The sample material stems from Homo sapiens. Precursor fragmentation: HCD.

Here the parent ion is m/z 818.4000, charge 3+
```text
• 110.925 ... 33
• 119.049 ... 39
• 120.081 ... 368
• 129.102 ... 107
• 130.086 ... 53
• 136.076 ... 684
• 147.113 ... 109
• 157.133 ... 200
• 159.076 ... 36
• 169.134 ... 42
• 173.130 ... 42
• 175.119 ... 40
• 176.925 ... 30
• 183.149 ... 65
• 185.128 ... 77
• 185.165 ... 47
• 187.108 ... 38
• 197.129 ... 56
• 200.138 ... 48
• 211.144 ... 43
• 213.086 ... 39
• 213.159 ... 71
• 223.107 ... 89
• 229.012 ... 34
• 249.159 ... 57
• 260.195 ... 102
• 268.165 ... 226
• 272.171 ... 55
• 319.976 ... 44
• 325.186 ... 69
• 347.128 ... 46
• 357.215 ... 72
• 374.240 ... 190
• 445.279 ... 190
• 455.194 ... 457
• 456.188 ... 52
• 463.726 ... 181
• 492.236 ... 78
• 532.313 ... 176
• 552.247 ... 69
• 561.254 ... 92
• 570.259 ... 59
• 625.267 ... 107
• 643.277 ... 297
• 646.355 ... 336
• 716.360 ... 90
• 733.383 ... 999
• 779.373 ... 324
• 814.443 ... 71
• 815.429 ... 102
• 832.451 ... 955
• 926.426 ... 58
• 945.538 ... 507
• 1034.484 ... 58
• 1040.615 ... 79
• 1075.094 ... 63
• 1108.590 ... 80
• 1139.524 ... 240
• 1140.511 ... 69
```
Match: TSPPMEPLNFGSSYIVSNSANLK - near certain, 99%
Modified residues: none | Matched intensity: 72% | Protein's organism: Homo sapiens
Ions assigned:
```text
• 110.925 ... 33 = unknown
• 119.049 ... 39 = unknown
• 120.081 ... 368 = imm(F)
• 129.102 ... 107 = y1-H2O
• 130.086 ... 53 = y1-NH3
• 136.076 ... 684 = imm(Y)
• 147.113 ... 109 = y1
• 157.133 ... 200 = unknown
• 159.076 ... 36 = internal SA
• 169.134 ... 42 = unknown
• 173.130 ... 42 = unknown
• 175.119 ... 40 = unknown
• 176.925 ... 30 = unknown
• 183.149 ... 65 = internal PL-CO
• 185.128 ... 77 = unknown
• 185.165 ... 47 = internal IV-CO
• 187.108 ... 38 = internal VS
• 197.129 ... 56 = unknown
• 200.138 ... 48 = unknown
• 211.144 ... 43 = internal PL
• 213.086 ... 39 = unknown
• 213.159 ... 71 = internal IV
• 223.107 ... 89 = unknown
• 229.012 ... 34 = unknown
• 249.159 ... 57 = unknown
• 260.195 ... 102 = y2
• 268.165 ... 226 = unknown
• 272.171 ... 55 = unknown
• 319.976 ... 44 = unknown
• 325.186 ... 69 = internal PLN
• 347.128 ... 46 = unknown
• 357.215 ... 72 = y3-NH3
• 374.240 ... 190 = y3
• 445.279 ... 190 = y4
• 455.194 ... 457 = internal PPME
• 456.188 ... 52 = unknown
• 463.726 ... 181 = unknown
• 492.236 ... 78 = unknown
• 532.313 ... 176 = y5
• 552.247 ... 69 = internal PPMEP
• 561.254 ... 92 = unknown
• 570.259 ... 59 = unknown
• 625.267 ... 107 = b6-H2O
• 643.277 ... 297 = b6
• 646.355 ... 336 = y6
• 716.360 ... 90 = y7-NH3
• 733.383 ... 999 = y7
• 779.373 ... 324 = unknown
• 814.443 ... 71 = y8-H2O
• 815.429 ... 102 = y8-NH3
• 832.451 ... 955 = y8
• 926.426 ... 58 = unknown
• 945.538 ... 507 = y9
• 1034.484 ... 58 = unknown
• 1040.615 ... 79 = unknown
• 1075.094 ... 63 = unknown
• 1108.590 ... 80 = y10
• 1139.524 ... 240 = unknown
• 1140.511 ... 69 = unknown
```